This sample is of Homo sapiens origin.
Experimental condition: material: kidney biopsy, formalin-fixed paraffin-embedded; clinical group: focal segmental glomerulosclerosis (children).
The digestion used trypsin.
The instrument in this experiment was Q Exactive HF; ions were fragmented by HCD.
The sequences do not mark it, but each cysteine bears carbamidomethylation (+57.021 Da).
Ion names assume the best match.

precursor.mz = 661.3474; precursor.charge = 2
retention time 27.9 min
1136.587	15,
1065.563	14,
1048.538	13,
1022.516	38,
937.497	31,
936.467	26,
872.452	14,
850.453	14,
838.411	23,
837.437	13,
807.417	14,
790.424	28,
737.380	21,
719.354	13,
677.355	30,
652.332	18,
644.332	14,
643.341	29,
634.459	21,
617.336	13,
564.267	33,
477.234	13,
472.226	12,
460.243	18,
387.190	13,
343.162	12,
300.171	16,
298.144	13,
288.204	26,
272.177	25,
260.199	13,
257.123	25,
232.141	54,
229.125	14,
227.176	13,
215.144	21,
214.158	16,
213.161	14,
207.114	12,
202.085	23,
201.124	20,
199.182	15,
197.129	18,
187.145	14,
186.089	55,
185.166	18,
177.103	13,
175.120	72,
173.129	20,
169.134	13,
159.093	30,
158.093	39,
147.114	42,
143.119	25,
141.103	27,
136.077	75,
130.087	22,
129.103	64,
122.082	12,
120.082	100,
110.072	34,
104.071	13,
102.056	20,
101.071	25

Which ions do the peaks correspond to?
m/z 147.114: y1
m/z 477.234: y4
m/z 564.267: y5
m/z 677.355: y6
m/z 790.424: y7
m/z 937.497: y8
m/z 1065.563: y9
m/z 1136.587: y10
m/z 186.089: b2
m/z 257.123: b3
m/z 129.103: y1-H2O
m/z 130.087: y1-NH3
m/z 460.243: y8-H2O²⁺
m/z 1048.538: y9-NH3
m/z 158.093: a2
m/z 652.332: precursor-H2O²⁺
m/z 101.071: imm. Q
m/z 120.082: imm. F

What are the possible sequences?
{"NAAQFLLSTNDK": "almost certain"}